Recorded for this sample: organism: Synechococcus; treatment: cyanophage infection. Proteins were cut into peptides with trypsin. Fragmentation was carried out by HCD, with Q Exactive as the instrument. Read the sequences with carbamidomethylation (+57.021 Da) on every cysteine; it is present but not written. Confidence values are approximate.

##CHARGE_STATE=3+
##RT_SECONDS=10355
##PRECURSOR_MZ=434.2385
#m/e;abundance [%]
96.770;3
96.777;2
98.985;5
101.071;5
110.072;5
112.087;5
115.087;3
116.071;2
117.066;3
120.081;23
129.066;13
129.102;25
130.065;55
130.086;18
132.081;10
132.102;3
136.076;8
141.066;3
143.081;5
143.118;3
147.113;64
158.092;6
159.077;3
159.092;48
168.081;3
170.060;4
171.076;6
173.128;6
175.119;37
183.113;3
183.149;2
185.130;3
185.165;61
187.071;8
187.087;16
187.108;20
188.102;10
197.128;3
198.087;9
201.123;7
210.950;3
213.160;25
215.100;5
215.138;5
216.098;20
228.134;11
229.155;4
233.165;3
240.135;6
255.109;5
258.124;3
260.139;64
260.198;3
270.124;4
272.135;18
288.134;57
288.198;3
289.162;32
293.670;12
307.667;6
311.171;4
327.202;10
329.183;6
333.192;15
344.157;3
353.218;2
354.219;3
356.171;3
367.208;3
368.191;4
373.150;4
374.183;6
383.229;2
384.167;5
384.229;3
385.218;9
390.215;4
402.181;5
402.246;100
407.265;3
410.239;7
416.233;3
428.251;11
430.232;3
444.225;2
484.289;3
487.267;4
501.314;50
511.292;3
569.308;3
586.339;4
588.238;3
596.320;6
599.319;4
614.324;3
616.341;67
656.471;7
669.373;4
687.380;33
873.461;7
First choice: VLNTWADVLNR
Certainty: 0.50
Alternative assignments: VINTWADVLNR, probability 0.50
Annotated peaks for the leading candidate: 175.119 -> y1, 289.162 -> y2, 402.246 -> y3, 501.314 -> y4, 616.341 -> y5, 687.380 -> y6, 873.461 -> y7, 213.160 -> b2, 327.202 -> b3, 428.251 -> b4, 614.324 -> b5, 158.092 -> y1-NH3, 272.135 -> y2-NH3, 385.218 -> y3-NH3, 484.289 -> y4-NH3, 599.319 -> y5-NH3, 669.373 -> y6-H2O, 410.239 -> b4-H2O, 596.320 -> b5-H2O, 185.165 -> a2, 159.077 -> internal AD-CO, 187.071 -> internal AD, 188.102 -> internal NT-CO, 198.087 -> internal NT-H2O, 216.098 -> internal NT, 228.134 -> internal LN, 258.124 -> internal WA, 260.139 -> internal TW-CO, 270.124 -> internal TW-H2O, 288.134 -> internal TW, 311.171 -> internal LNT-H2O, 329.183 -> internal LNT, 373.150 -> internal WAD, 112.087 -> imm. R-NH3, 159.092 -> imm. W